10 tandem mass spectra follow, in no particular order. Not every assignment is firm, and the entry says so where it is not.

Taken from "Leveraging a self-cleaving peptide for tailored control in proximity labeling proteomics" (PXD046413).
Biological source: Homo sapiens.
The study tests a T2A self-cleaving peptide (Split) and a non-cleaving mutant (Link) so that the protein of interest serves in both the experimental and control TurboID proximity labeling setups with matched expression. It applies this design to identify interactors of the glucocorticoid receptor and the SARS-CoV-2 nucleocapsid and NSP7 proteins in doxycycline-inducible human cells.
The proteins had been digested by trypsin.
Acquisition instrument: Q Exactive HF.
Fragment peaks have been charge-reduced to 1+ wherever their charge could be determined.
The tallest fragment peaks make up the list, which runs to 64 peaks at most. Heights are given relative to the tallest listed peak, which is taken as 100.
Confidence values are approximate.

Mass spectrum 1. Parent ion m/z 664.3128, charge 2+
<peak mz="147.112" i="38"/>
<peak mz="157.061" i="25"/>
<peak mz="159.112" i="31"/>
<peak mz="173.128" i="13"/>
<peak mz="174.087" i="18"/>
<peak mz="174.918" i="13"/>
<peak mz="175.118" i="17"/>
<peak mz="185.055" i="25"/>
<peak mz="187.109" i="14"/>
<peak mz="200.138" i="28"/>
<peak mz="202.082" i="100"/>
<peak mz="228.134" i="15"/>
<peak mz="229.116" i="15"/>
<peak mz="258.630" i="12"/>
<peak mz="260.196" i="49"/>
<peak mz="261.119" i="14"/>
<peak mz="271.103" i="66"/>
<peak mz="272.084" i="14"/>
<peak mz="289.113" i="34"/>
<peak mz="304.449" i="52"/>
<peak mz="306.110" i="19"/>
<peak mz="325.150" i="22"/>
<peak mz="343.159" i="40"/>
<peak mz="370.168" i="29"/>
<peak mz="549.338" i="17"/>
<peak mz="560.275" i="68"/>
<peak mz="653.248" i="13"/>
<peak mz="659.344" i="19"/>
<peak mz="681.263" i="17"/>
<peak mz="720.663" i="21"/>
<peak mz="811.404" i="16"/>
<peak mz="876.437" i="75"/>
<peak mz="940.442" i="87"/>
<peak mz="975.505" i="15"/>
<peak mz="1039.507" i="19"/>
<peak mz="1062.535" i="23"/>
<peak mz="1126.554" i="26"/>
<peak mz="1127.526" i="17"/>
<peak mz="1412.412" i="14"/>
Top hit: SNSVEM(+15.99)DW(+3.99)VLK
Conf.: probable, 90%
Calculated mass: 1326.6126 Da; Error: -1.1 ppm; Explained intensity: 53%; Organism: Homo sapiens; Precursor neutral mass: 1326.611 Da
Marked peaks:
<peak mz="147.112" i="38"/> (y1)
<peak mz="157.061" i="25"/> (none)
<peak mz="159.112" i="31"/> (int(SV-CO))
<peak mz="173.128" i="13"/> (none)
<peak mz="174.087" i="18"/> (a2)
<peak mz="174.918" i="13"/> (none)
<peak mz="175.118" i="17"/> (none)
<peak mz="185.055" i="25"/> (b2-NH3)
<peak mz="187.109" i="14"/> (int(SV))
<peak mz="200.138" i="28"/> (none)
<peak mz="202.082" i="100"/> (b2)
<peak mz="228.134" i="15"/> (none)
<peak mz="229.116" i="15"/> (int(VE))
<peak mz="258.630" i="12"/> (none)
<peak mz="260.196" i="49"/> (y2)
<peak mz="261.119" i="14"/> (a3)
<peak mz="271.103" i="66"/> (b3-H2O)
<peak mz="272.084" i="14"/> (b3-NH3)
<peak mz="289.113" i="34"/> (b3)
<peak mz="304.449" i="52"/> (none)
<peak mz="306.110" i="19"/> (int(DW(+3.99)))
<peak mz="325.150" i="22"/> (none)
<peak mz="343.159" i="40"/> (none)
<peak mz="370.168" i="29"/> (b4-H2O)
<peak mz="549.338" i="17"/> (y4)
<peak mz="560.275" i="68"/> (none)
<peak mz="653.248" i="13"/> (none)
<peak mz="659.344" i="19"/> (none)
<peak mz="681.263" i="17"/> (none)
<peak mz="720.663" i="21"/> (none)
<peak mz="811.404" i="16"/> (y6)
<peak mz="876.437" i="75"/> (none)
<peak mz="940.442" i="87"/> (y7)
<peak mz="975.505" i="15"/> (none)
<peak mz="1039.507" i="19"/> (y8)
<peak mz="1062.535" i="23"/> (none)
<peak mz="1126.554" i="26"/> (none)
<peak mz="1127.526" i="17"/> (none)
<peak mz="1412.412" i="14"/> (none)

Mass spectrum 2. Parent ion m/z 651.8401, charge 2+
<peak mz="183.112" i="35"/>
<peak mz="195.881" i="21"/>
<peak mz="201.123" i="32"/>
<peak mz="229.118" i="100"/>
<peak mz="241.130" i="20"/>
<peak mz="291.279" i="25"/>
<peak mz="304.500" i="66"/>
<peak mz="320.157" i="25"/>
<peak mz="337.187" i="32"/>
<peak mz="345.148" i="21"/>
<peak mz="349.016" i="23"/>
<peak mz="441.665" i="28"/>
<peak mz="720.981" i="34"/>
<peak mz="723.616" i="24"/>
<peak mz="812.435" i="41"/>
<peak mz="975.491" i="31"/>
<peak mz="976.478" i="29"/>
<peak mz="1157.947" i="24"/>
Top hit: IDVYGFSALW(+3.99)K
Conf.: possible, 40%
Precursor neutral mass: 1301.666 Da
Marked peaks:
<peak mz="183.112" i="35"/> (none)
<peak mz="195.881" i="21"/> (none)
<peak mz="201.123" i="32"/> (a2)
<peak mz="229.118" i="100"/> (b2)
<peak mz="241.130" i="20"/> (none)
<peak mz="291.279" i="25"/> (none)
<peak mz="304.500" i="66"/> (none)
<peak mz="320.157" i="25"/> (y2-NH3)
<peak mz="337.187" i="32"/> (y2)
<peak mz="345.148" i="21"/> (none)
<peak mz="349.016" i="23"/> (none)
<peak mz="441.665" i="28"/> (none)
<peak mz="720.981" i="34"/> (none)
<peak mz="723.616" i="24"/> (none)
<peak mz="812.435" i="41"/> (y7)
<peak mz="975.491" i="31"/> (y8)
<peak mz="976.478" i="29"/> (none)
<peak mz="1157.947" i="24"/> (none)

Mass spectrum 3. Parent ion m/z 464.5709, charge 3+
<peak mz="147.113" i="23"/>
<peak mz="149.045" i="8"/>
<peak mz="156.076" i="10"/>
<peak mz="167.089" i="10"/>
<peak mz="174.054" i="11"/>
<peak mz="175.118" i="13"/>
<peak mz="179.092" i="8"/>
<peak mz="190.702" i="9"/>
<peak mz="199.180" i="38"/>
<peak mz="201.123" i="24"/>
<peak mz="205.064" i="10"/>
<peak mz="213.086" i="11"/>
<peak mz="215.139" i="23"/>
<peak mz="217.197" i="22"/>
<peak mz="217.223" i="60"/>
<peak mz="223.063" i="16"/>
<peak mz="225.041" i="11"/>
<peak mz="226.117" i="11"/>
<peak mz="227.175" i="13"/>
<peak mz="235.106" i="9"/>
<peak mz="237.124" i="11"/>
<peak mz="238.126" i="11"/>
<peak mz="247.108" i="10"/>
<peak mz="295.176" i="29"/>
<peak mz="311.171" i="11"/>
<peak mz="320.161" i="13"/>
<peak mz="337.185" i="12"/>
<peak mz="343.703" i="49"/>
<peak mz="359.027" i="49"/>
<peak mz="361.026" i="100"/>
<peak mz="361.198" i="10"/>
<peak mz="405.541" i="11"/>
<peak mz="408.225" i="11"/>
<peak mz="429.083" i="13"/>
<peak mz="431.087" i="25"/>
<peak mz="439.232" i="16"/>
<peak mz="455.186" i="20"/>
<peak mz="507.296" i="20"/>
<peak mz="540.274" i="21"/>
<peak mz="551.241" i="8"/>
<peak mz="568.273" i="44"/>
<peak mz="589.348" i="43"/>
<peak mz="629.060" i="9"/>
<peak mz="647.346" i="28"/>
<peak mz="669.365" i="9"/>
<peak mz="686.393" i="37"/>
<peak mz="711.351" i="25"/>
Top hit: LPGGNEIGM(+15.99)VAW(+3.99)K
Conf.: probable, 85%
Calculated mass: 1390.6915 Da; Error: -0.4 ppm; Explained intensity: 18%; Organism: Homo sapiens; Precursor neutral mass: 1390.691 Da
Marked peaks:
<peak mz="147.113" i="23"/> (y1)
<peak mz="149.045" i="8"/> (none)
<peak mz="156.076" i="10"/> (none)
<peak mz="167.089" i="10"/> (none)
<peak mz="174.054" i="11"/> (none)
<peak mz="175.118" i="13"/> (none)
<peak mz="179.092" i="8"/> (none)
<peak mz="190.702" i="9"/> (none)
<peak mz="199.180" i="38"/> (none)
<peak mz="201.123" i="24"/> (none)
<peak mz="205.064" i="10"/> (none)
<peak mz="213.086" i="11"/> (none)
<peak mz="215.139" i="23"/> (none)
<peak mz="217.197" i="22"/> (none)
<peak mz="217.223" i="60"/> (none)
<peak mz="223.063" i="16"/> (none)
<peak mz="225.041" i="11"/> (none)
<peak mz="226.117" i="11"/> (none)
<peak mz="227.175" i="13"/> (none)
<peak mz="235.106" i="9"/> (none)
<peak mz="237.124" i="11"/> (none)
<peak mz="238.126" i="11"/> (none)
<peak mz="247.108" i="10"/> (none)
<peak mz="295.176" i="29"/> (none)
<peak mz="311.171" i="11"/> (none)
<peak mz="320.161" i="13"/> (y2-NH3)
<peak mz="337.185" i="12"/> (y2)
<peak mz="343.703" i="49"/> (none)
<peak mz="359.027" i="49"/> (none)
<peak mz="361.026" i="100"/> (none)
<peak mz="361.198" i="10"/> (none)
<peak mz="405.541" i="11"/> (none)
<peak mz="408.225" i="11"/> (y3)
<peak mz="429.083" i="13"/> (none)
<peak mz="431.087" i="25"/> (none)
<peak mz="439.232" i="16"/> (b5)
<peak mz="455.186" i="20"/> (none)
<peak mz="507.296" i="20"/> (y4)
<peak mz="540.274" i="21"/> (none)
<peak mz="551.241" i="8"/> (b6-NH3)
<peak mz="568.273" i="44"/> (b6)
<peak mz="589.348" i="43"/> (none)
<peak mz="629.060" i="9"/> (none)
<peak mz="647.346" i="28"/> (none)
<peak mz="669.365" i="9"/> (none)
<peak mz="686.393" i="37"/> (none)
<peak mz="711.351" i="25"/> (y6)

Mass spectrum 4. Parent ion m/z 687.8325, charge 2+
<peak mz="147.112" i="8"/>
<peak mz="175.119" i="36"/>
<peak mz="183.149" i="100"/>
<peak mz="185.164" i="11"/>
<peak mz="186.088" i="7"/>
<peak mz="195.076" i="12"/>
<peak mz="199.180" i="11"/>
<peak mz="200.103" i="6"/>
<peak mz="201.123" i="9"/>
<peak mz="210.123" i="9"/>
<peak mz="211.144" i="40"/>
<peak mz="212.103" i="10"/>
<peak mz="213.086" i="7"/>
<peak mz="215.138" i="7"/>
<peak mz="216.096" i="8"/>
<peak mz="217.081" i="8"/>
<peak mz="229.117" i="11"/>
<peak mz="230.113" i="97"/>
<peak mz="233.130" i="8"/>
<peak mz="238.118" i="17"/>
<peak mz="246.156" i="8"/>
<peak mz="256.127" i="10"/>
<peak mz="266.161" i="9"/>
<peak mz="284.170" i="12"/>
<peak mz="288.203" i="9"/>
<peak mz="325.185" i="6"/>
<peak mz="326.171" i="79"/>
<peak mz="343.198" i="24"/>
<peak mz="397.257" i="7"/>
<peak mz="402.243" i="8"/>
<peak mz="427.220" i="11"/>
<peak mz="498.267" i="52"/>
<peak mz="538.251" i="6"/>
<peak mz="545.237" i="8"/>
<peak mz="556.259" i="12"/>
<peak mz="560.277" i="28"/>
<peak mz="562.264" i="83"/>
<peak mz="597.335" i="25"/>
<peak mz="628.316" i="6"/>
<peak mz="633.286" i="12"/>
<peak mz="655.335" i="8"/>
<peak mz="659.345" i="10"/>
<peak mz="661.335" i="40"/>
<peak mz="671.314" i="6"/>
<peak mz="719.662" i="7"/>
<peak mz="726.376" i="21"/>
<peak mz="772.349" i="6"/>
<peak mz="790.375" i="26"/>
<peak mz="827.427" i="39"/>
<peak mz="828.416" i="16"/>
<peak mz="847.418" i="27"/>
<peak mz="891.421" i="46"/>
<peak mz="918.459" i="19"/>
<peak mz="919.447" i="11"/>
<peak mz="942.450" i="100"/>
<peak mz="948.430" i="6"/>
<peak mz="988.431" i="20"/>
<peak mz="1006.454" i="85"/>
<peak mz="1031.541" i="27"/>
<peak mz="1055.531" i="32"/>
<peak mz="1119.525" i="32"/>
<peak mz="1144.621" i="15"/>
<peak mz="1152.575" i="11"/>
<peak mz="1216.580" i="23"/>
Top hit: GTPLDTEVPM(+15.99)E(+14.02)R
Conf.: probable, 85%
Calculated mass: 1373.6497 Da; Error: +0.6 ppm; Explained intensity: 56%; Organism: Homo sapiens; Precursor neutral mass: 1373.650 Da
Marked peaks:
<peak mz="147.112" i="8"/> (none)
<peak mz="175.119" i="36"/> (y1)
<peak mz="183.149" i="100"/> (none)
<peak mz="185.164" i="11"/> (none)
<peak mz="186.088" i="7"/> (none)
<peak mz="195.076" i="12"/> (none)
<peak mz="199.180" i="11"/> (none)
<peak mz="200.103" i="6"/> (none)
<peak mz="201.123" i="9"/> (none)
<peak mz="210.123" i="9"/> (none)
<peak mz="211.144" i="40"/> (none)
<peak mz="212.103" i="10"/> (none)
<peak mz="213.086" i="7"/> (none)
<peak mz="215.138" i="7"/> (none)
<peak mz="216.096" i="8"/> (none)
<peak mz="217.081" i="8"/> (none)
<peak mz="229.117" i="11"/> (none)
<peak mz="230.113" i="97"/> (none)
<peak mz="233.130" i="8"/> (none)
<peak mz="238.118" i="17"/> (b3-H2O)
<peak mz="246.156" i="8"/> (none)
<peak mz="256.127" i="10"/> (b3)
<peak mz="266.161" i="9"/> (none)
<peak mz="284.170" i="12"/> (none)
<peak mz="288.203" i="9"/> (none)
<peak mz="325.185" i="6"/> (none)
<peak mz="326.171" i="79"/> (int(PLD))
<peak mz="343.198" i="24"/> (none)
<peak mz="397.257" i="7"/> (none)
<peak mz="402.243" i="8"/> (none)
<peak mz="427.220" i="11"/> (int(TPLD))
<peak mz="498.267" i="52"/> (y4-CH4SO)
<peak mz="538.251" i="6"/> (none)
<peak mz="545.237" i="8"/> (y4-NH3)
<peak mz="556.259" i="12"/> (int(PLDTE))
<peak mz="560.277" i="28"/> (y9^2)
<peak mz="562.264" i="83"/> (y4)
<peak mz="597.335" i="25"/> (y5-CH4SO)
<peak mz="628.316" i="6"/> (none)
<peak mz="633.286" i="12"/> (none)
<peak mz="655.335" i="8"/> (none)
<peak mz="659.345" i="10"/> (none)
<peak mz="661.335" i="40"/> (y5)
<peak mz="671.314" i="6"/> (none)
<peak mz="719.662" i="7"/> (none)
<peak mz="726.376" i="21"/> (y6-CH4SO)
<peak mz="772.349" i="6"/> (none)
<peak mz="790.375" i="26"/> (y6)
<peak mz="827.427" i="39"/> (y7-CH4SO)
<peak mz="828.416" i="16"/> (none)
<peak mz="847.418" i="27"/> (none)
<peak mz="891.421" i="46"/> (y7)
<peak mz="918.459" i="19"/> (none)
<peak mz="919.447" i="11"/> (none)
<peak mz="942.450" i="100"/> (y8-CH4SO)
<peak mz="948.430" i="6"/> (none)
<peak mz="988.431" i="20"/> (y8-H2O)
<peak mz="1006.454" i="85"/> (y8)
<peak mz="1031.541" i="27"/> (none)
<peak mz="1055.531" i="32"/> (y9-CH4SO)
<peak mz="1119.525" i="32"/> (y9)
<peak mz="1144.621" i="15"/> (none)
<peak mz="1152.575" i="11"/> (none)
<peak mz="1216.580" i="23"/> (y10)

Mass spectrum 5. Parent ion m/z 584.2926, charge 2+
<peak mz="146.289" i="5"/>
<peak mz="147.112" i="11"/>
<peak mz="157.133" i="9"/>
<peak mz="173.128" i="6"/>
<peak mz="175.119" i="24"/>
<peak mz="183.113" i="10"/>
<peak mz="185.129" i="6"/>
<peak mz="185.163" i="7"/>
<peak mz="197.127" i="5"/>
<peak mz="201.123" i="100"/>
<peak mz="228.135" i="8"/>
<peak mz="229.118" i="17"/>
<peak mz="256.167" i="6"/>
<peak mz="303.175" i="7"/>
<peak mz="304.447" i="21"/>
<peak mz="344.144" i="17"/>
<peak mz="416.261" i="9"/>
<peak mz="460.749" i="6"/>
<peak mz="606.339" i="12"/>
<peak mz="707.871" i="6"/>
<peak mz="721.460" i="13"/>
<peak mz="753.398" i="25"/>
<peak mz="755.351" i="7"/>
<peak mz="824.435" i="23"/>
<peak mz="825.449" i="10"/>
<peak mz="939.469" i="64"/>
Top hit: DIDAFW(+3.99)LQR
Conf.: probable, 90%
Calculated mass: 1166.5720 Da; Error: -1.2 ppm; Explained intensity: 69%; Organism: Homo sapiens; Precursor neutral mass: 1166.571 Da
Marked peaks:
<peak mz="146.289" i="5"/> (none)
<peak mz="147.112" i="11"/> (none)
<peak mz="157.133" i="9"/> (none)
<peak mz="173.128" i="6"/> (none)
<peak mz="175.119" i="24"/> (y1)
<peak mz="183.113" i="10"/> (none)
<peak mz="185.129" i="6"/> (none)
<peak mz="185.163" i="7"/> (none)
<peak mz="197.127" i="5"/> (none)
<peak mz="201.123" i="100"/> (a2)
<peak mz="228.135" i="8"/> (none)
<peak mz="229.118" i="17"/> (b2)
<peak mz="256.167" i="6"/> (none)
<peak mz="303.175" i="7"/> (y2)
<peak mz="304.447" i="21"/> (none)
<peak mz="344.144" i="17"/> (b3)
<peak mz="416.261" i="9"/> (y3)
<peak mz="460.749" i="6"/> (none)
<peak mz="606.339" i="12"/> (y4)
<peak mz="707.871" i="6"/> (none)
<peak mz="721.460" i="13"/> (none)
<peak mz="753.398" i="25"/> (y5)
<peak mz="755.351" i="7"/> (none)
<peak mz="824.435" i="23"/> (y6)
<peak mz="825.449" i="10"/> (none)
<peak mz="939.469" i="64"/> (y7)

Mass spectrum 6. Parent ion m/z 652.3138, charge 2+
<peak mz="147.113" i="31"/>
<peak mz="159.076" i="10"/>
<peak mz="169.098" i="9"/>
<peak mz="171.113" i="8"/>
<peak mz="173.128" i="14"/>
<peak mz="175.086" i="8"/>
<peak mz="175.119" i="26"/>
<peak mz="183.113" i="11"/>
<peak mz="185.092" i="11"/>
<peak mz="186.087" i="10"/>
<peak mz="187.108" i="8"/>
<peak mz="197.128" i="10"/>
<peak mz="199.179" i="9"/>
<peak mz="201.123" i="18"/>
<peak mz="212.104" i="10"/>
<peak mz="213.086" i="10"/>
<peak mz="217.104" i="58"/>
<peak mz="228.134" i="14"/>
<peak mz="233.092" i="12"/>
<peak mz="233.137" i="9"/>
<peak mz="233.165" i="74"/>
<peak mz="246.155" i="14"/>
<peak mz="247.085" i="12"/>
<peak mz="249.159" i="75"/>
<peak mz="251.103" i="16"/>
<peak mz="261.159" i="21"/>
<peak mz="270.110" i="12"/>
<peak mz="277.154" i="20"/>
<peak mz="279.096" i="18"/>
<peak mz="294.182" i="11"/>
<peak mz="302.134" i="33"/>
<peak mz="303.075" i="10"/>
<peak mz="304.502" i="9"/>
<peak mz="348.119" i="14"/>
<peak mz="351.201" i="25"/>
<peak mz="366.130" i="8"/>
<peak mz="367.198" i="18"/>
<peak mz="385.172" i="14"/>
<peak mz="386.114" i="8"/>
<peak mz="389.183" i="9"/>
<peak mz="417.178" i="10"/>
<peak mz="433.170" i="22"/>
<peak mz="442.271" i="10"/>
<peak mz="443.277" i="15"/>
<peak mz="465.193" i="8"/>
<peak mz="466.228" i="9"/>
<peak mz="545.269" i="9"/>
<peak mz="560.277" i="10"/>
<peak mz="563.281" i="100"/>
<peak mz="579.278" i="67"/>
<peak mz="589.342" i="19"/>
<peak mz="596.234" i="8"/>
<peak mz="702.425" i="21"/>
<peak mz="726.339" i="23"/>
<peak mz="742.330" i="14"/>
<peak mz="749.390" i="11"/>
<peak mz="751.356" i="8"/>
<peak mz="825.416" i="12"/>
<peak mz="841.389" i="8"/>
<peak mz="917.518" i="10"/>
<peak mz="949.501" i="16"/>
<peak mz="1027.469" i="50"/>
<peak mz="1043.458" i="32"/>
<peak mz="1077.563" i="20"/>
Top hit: no reliable match
Precursor neutral mass: 1302.613 Da

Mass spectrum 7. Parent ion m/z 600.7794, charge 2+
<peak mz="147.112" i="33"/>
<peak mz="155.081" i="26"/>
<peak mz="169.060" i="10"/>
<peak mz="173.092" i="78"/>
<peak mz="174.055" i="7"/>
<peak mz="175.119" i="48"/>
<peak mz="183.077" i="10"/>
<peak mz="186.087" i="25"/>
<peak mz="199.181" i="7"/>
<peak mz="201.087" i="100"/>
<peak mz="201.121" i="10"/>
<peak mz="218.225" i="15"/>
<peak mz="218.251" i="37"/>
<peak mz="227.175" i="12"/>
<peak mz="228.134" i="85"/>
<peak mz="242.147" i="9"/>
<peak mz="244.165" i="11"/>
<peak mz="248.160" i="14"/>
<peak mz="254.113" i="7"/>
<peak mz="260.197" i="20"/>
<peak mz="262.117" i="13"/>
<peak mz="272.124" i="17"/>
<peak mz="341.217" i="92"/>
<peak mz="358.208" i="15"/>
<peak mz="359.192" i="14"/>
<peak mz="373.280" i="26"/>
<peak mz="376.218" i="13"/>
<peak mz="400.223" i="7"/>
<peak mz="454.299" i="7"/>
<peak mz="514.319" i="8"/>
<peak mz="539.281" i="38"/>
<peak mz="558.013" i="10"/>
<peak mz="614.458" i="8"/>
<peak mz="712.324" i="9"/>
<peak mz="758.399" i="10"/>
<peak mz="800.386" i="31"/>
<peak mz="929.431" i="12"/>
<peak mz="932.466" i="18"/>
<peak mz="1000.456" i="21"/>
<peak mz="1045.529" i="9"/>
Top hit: AEAEAW(+3.99)YQTK
Conf.: probable, 90%
Calculated mass: 1199.5459 Da; Error: -1.3 ppm; Explained intensity: 43%; Precursor neutral mass: 1199.544 Da
Marked peaks:
<peak mz="147.112" i="33"/> (y1)
<peak mz="155.081" i="26"/> (none)
<peak mz="169.060" i="10"/> (none)
<peak mz="173.092" i="78"/> (a2)
<peak mz="174.055" i="7"/> (none)
<peak mz="175.119" i="48"/> (none)
<peak mz="183.077" i="10"/> (b2-H2O)
<peak mz="186.087" i="25"/> (none)
<peak mz="199.181" i="7"/> (none)
<peak mz="201.087" i="100"/> (b2)
<peak mz="201.121" i="10"/> (none)
<peak mz="218.225" i="15"/> (none)
<peak mz="218.251" i="37"/> (none)
<peak mz="227.175" i="12"/> (none)
<peak mz="228.134" i="85"/> (none)
<peak mz="242.147" i="9"/> (none)
<peak mz="244.165" i="11"/> (none)
<peak mz="248.160" i="14"/> (y2)
<peak mz="254.113" i="7"/> (b3-H2O)
<peak mz="260.197" i="20"/> (none)
<peak mz="262.117" i="13"/> (int(AW(+3.99)))
<peak mz="272.124" i="17"/> (b3)
<peak mz="341.217" i="92"/> (none)
<peak mz="358.208" i="15"/> (y3-H2O)
<peak mz="359.192" i="14"/> (y3-NH3)
<peak mz="373.280" i="26"/> (none)
<peak mz="376.218" i="13"/> (y3)
<peak mz="400.223" i="7"/> (none)
<peak mz="454.299" i="7"/> (none)
<peak mz="514.319" i="8"/> (none)
<peak mz="539.281" i="38"/> (y4)
<peak mz="558.013" i="10"/> (none)
<peak mz="614.458" i="8"/> (none)
<peak mz="712.324" i="9"/> (y5-NH3)
<peak mz="758.399" i="10"/> (none)
<peak mz="800.386" i="31"/> (y6)
<peak mz="929.431" i="12"/> (y7)
<peak mz="932.466" i="18"/> (none)
<peak mz="1000.456" i="21"/> (none)
<peak mz="1045.529" i="9"/> (none)

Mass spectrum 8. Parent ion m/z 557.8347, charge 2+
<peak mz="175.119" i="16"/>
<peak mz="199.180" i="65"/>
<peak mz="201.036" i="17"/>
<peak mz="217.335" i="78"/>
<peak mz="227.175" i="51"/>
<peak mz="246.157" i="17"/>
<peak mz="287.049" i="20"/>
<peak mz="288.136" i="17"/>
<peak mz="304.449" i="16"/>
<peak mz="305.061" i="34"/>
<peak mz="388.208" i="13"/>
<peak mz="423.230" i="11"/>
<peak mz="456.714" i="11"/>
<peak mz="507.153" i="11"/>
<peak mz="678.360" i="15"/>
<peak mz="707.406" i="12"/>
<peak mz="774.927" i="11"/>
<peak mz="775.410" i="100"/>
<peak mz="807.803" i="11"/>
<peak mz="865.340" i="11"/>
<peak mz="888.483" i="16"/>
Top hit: LLLPW(+3.99)LEAR
Conf.: probable, 85%
Calculated mass: 1113.6546 Da; Error: +0.2 ppm; Explained intensity: 56%; Organism: Homo sapiens; Precursor neutral mass: 1113.655 Da
Marked peaks:
<peak mz="175.119" i="16"/> (y1)
<peak mz="199.180" i="65"/> (a2)
<peak mz="201.036" i="17"/> (none)
<peak mz="217.335" i="78"/> (none)
<peak mz="227.175" i="51"/> (b2)
<peak mz="246.157" i="17"/> (y2)
<peak mz="287.049" i="20"/> (none)
<peak mz="288.136" i="17"/> (int(PW(+3.99)))
<peak mz="304.449" i="16"/> (none)
<peak mz="305.061" i="34"/> (none)
<peak mz="388.208" i="13"/> (y6^2)
<peak mz="423.230" i="11"/> (none)
<peak mz="456.714" i="11"/> (none)
<peak mz="507.153" i="11"/> (none)
<peak mz="678.360" i="15"/> (y5)
<peak mz="707.406" i="12"/> (none)
<peak mz="774.927" i="11"/> (none)
<peak mz="775.410" i="100"/> (y6)
<peak mz="807.803" i="11"/> (none)
<peak mz="865.340" i="11"/> (none)
<peak mz="888.483" i="16"/> (y7)

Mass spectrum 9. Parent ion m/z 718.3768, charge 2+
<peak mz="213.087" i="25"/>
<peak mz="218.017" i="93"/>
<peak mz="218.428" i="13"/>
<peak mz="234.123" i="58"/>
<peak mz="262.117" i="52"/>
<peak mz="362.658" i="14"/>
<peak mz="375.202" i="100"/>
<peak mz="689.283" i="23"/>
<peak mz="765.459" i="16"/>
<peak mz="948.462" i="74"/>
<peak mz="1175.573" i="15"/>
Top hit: unknown
Precursor neutral mass: 1434.739 Da

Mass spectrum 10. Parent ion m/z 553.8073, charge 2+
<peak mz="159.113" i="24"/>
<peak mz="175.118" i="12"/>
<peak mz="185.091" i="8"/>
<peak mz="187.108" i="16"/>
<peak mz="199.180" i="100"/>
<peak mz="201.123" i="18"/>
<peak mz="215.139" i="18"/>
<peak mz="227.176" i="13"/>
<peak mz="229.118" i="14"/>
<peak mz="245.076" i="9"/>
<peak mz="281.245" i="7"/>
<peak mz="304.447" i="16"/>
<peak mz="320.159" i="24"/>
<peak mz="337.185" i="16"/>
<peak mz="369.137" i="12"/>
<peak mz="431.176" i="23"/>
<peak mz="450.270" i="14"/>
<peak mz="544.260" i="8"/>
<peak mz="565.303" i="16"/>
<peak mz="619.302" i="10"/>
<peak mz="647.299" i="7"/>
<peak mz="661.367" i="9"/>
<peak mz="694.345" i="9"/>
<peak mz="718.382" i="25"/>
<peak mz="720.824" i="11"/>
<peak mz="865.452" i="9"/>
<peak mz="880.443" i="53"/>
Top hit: LISVEDLW(+3.99)K
Conf.: probable, 90%
Calculated mass: 1105.6019 Da; Error: -1.7 ppm; Explained intensity: 69%; Organism: Homo sapiens; Precursor neutral mass: 1105.600 Da
Marked peaks:
<peak mz="159.113" i="24"/> (int(SV-CO))
<peak mz="175.118" i="12"/> (none)
<peak mz="185.091" i="8"/> (none)
<peak mz="187.108" i="16"/> (int(SV))
<peak mz="199.180" i="100"/> (a2)
<peak mz="201.123" i="18"/> (int(IS))
<peak mz="215.139" i="18"/> (none)
<peak mz="227.176" i="13"/> (b2)
<peak mz="229.118" i="14"/> (int(VE))
<peak mz="245.076" i="9"/> (int(ED))
<peak mz="281.245" i="7"/> (none)
<peak mz="304.447" i="16"/> (none)
<peak mz="320.159" i="24"/> (y2-NH3)
<peak mz="337.185" i="16"/> (y2)
<peak mz="369.137" i="12"/> (none)
<peak mz="431.176" i="23"/> (int(SVED))
<peak mz="450.270" i="14"/> (y3)
<peak mz="544.260" i="8"/> (none)
<peak mz="565.303" i="16"/> (y4)
<peak mz="619.302" i="10"/> (none)
<peak mz="647.299" i="7"/> (none)
<peak mz="661.367" i="9"/> (none)
<peak mz="694.345" i="9"/> (y5)
<peak mz="718.382" i="25"/> (none)
<peak mz="720.824" i="11"/> (none)
<peak mz="865.452" i="9"/> (none)
<peak mz="880.443" i="53"/> (y7)